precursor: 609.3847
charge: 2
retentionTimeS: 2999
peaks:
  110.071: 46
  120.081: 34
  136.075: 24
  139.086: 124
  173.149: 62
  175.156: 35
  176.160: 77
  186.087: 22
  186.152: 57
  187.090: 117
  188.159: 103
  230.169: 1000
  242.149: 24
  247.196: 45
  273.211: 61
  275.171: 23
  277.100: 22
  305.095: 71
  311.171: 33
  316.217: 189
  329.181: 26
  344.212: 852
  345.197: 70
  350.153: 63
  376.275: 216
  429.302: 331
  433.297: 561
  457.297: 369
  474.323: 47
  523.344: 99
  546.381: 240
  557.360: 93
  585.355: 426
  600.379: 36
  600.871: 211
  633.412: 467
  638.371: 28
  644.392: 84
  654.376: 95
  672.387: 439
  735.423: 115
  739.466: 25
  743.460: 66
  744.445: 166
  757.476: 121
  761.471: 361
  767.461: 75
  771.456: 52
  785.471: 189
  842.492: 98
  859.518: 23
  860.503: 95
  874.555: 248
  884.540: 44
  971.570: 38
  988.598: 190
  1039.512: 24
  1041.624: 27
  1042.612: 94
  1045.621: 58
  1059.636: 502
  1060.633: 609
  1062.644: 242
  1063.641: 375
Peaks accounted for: 376.275 is y_1, 433.297 is y_2, 546.381 is y_3, 633.412 is y_4, 761.471 is y_5, 874.555 is y_6, 344.212 is b_1, 457.297 is b_2, 585.355 is b_3, 672.387 is b_4, 785.471 is b_5, 842.492 is b_6, 743.460 is y_5-H2O, 744.445 is y_5-NH3, 654.376 is b_4-H2O, 767.461 is b_5-H2O, 316.217 is a_1, 429.302 is a_2, 557.360 is a_3, 644.392 is a_4, 757.476 is a_5, 600.379 is p-H2O++, 600.871 is p-NH3++, 242.149 is internal IQ, 311.171 is internal IQS-H2O, 329.181 is internal IQS, 230.169 is cleaved tag
Call: (+229.16)-NIQSIGK(+229.16)
Assignment confidence: very strong
Molecular formula: C48[13C]8H98N12[15N]2O15; Monoisotopic mass: 1216.7545 Da; Mass error: +0.3 ppm; Explained intensity: 65%; Backbone bonds with an ion: 6 of 6; Precursor neutral mass: 1216.755 Da; Order not fixed by the main ion series: none

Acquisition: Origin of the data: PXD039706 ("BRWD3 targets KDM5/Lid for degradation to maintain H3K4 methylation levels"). Sample from Drosophila melanogaster. Sample details: material: embryos; time: 18-24 h after egg laying; extract: anti-HA immunoprecipitation; mixed conditions: BRWD3-HA IP and Oregon-R control IP, 3 replicates each. Cleaved with trypsin. Spectra from Orbitrap Fusion, fragmentation method HCD.